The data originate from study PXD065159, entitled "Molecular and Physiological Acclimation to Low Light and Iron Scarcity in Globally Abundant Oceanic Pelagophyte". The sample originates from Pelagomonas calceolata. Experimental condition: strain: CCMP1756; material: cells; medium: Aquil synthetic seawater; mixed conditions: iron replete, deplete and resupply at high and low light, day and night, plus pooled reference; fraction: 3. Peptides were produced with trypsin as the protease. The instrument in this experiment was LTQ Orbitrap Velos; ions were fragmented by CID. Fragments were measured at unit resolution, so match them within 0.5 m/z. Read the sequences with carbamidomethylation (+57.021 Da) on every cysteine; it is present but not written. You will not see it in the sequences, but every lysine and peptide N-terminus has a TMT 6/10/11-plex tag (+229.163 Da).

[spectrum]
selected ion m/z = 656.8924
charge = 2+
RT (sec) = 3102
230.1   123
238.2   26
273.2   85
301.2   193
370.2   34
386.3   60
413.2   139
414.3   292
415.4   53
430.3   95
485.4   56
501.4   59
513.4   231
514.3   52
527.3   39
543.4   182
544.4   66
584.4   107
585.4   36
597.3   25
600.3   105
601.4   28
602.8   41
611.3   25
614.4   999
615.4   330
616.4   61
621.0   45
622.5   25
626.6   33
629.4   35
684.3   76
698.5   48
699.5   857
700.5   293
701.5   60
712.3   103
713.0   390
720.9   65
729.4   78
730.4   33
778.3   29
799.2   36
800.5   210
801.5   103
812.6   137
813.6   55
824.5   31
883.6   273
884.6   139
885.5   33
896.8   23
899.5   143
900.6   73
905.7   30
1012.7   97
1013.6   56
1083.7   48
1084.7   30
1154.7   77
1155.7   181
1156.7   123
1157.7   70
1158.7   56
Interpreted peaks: 430.3 y4+, 501.4 y5+ +A, 614.4 y6+ +L, 729.4 y7+ +D, 800.5 y8+ +A, 899.5 y9+ +V, 1012.7 y10+ +L, 301.2 b1+ +A, 414.3 b2+ +L, 513.4 b3+ +V, 584.4 b4+ +A, 699.5 b5+ +D, 812.6 b6+ +L, 883.6 b7+ +A, 413.2 y4-NH3+, 597.3 y6-NH3+, 273.2 a1+, 386.3 a2+, 485.4 a3+, 415.4 b2+ 13C, 514.3 b3+ 13C, 585.4 b4+ 13C, 615.4 y6+ 13C, 700.5 b5+ 13C, 730.4 y7+ 13C, 801.5 y8+ 13C, 813.6 b6+ 13C, 884.6 b7+ 13C, 900.6 y9+ 13C, 1013.6 y10+ 13C
Ranking:
1. ALVADLAPSAR - 99%
PTMs: only the fixed ones | Formula: C55[13C]4H102N15[15N]O17 | Precursor mass error: -0.8 ppm | Matched intensity: 69% | Cleavages seen: 7 of 10 | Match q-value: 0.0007 | From protein: Acetyl-CoA carboxylase (PCAL00307_LOCUS13123, A0A7S4E955) | Residues whose order the peaks leave open: P8-R11